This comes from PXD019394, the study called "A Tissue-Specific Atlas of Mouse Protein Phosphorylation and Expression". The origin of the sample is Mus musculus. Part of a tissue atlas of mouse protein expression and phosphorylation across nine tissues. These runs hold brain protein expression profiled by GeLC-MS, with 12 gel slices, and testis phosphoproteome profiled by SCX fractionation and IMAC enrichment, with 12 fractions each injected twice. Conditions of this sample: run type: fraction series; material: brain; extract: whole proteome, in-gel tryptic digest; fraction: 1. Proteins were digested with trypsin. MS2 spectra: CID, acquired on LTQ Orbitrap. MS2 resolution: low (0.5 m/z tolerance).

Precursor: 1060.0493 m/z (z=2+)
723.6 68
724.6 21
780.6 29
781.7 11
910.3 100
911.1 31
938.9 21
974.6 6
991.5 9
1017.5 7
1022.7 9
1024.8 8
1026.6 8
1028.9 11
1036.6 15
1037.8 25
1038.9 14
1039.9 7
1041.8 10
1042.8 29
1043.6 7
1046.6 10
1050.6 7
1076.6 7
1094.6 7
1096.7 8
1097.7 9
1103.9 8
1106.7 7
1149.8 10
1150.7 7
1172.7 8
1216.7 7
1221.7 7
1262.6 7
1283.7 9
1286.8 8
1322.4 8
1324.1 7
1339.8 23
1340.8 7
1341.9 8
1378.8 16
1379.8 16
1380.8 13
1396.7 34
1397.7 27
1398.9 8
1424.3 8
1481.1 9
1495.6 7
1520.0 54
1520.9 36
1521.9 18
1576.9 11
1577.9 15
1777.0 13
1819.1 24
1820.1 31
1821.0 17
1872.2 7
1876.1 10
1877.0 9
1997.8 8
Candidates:
1. [Carbamidomethyl]-NEPTTPSWLAEIPPWVPK (prob. 75%)
2. NE[Carbamidomethyl]PTTPSWLAEIPPWVPK (prob. 10%)
Positional isomers that this scan does not fully resolve.
From protein: Microtubule-associated protein 1A (Map1a, Q9QYR6) | Protein positions: 1802-1819 | Species: Mus musculus | Observed mass: 2118.084 Da
Ions assigned (top candidate): 723.6 = y6; 724.6 = y6 isotope; 910.3 = y16++; 974.6 = y17++; 1036.6 = y9; 1149.8 = y10; 1150.7 = y10 isotope; 1283.7 = b11; 1378.8 = b12-H2O; 1379.8 = b12-NH3; 1380.8 = b12-NH3 isotope; 1396.7 = b12; 1397.7 = b12 isotope; 1520.0 = y13; 1520.9 = y13 isotope; 1777.0 = b15; 1819.1 = y16; 1820.1 = y16 isotope; 1876.1 = b16; 1877.0 = b16 isotope